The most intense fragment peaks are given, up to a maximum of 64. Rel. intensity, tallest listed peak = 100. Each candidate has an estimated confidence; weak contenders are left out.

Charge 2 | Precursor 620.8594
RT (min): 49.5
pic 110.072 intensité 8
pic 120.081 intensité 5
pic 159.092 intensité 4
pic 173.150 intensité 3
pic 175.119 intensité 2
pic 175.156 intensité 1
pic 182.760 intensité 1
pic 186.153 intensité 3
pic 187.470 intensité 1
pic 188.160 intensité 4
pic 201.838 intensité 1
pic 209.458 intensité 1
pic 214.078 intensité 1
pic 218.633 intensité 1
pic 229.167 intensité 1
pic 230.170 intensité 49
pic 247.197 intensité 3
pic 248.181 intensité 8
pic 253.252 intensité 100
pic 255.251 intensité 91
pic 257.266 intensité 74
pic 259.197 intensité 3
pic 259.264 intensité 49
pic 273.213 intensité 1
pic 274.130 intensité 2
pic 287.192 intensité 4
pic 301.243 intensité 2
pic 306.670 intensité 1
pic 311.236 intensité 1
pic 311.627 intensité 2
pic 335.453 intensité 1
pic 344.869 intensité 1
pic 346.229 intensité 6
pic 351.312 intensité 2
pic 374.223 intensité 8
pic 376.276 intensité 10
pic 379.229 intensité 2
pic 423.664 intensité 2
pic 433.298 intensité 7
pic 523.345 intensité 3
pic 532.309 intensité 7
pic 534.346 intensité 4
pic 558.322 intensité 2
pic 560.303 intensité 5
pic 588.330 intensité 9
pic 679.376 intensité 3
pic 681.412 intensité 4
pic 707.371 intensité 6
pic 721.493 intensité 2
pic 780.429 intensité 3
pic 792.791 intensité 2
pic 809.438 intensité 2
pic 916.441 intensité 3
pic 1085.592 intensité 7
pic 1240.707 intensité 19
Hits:
- (tmt)-GSWFTGK(tmt)	highly likely, 90%
Modified residues: a TMT 6/10/11-plex tag on the N-terminus and a TMT 6/10/11-plex tag on K7
Chemical formula: C53[13C]8H91N11[15N]2O14
Theoretical neutral mass: 1239.7018 Da
Error: +2.0 ppm
Matched intensity: 26%
Assigned peaks: 120.081 = imm(F), 159.092 = imm(W), 230.170 = cleaved tag, 259.197 = a1, 287.192 = b1, 346.229 = a2, 374.223 = b2, 376.276 = y1, 433.298 = y2, 532.309 = a3, 534.346 = y3, 560.303 = b3, 679.376 = a4, 681.412 = y4, 707.371 = b4, 1240.707 = precursor

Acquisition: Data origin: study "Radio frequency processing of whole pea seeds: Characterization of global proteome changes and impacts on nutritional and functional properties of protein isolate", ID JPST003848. Biological source: Lathyrus oleraceus subsp. oleraceus. The sample: material: seed protein isolate. Protease for the digest: trypsin. The instrument in this experiment was Q Exactive.